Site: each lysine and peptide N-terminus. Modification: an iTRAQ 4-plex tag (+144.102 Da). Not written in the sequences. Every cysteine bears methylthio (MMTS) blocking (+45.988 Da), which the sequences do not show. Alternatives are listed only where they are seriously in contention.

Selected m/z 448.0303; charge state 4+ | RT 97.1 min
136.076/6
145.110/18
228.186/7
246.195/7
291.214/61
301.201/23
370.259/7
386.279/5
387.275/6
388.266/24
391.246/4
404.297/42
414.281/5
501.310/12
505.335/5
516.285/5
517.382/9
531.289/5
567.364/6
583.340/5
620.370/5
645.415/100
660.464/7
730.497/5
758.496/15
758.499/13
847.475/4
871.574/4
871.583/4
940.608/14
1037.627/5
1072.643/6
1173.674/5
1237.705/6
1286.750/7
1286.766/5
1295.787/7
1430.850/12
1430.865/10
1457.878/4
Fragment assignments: 145.110 (intact tag); 291.214 (y1); 387.275 (y2-NH3); 404.297 (y2); 517.382 (y3); 645.415 (b3); 758.499 (b4); 871.583 (b5); 940.608 (b6-H2O)
Best hit: KLDIISNEAILK, probability 99%
Modifications: only the fixed ones
Precursor error: -9.2 ppm
Explained intensity: 54%
Cleavages seen: 6 of 11
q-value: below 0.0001
From protein: Fructose-1,6-bisphosphatase class 1 (fbp, B5ELA6)
Protein positions: 67-78
Protein's organism: Acidithiobacillus ferrooxidans
Observed mass: 1788.092 Da
Residues the ladder does not order: K1-D3, S6-A9

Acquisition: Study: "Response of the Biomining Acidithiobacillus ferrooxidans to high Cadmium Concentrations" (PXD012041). Biological source: Acidithiobacillus ferrooxidans ATCC 53993. Recorded for this sample: strain: ATCC 53993; material: cells; itraq mix: control (114), adapted to 100 mM CdSO4 (115), 60 min shock in 75 mM CdSO4 (116). Proteolysis: trypsin. The instrument used was TripleTOF 5600.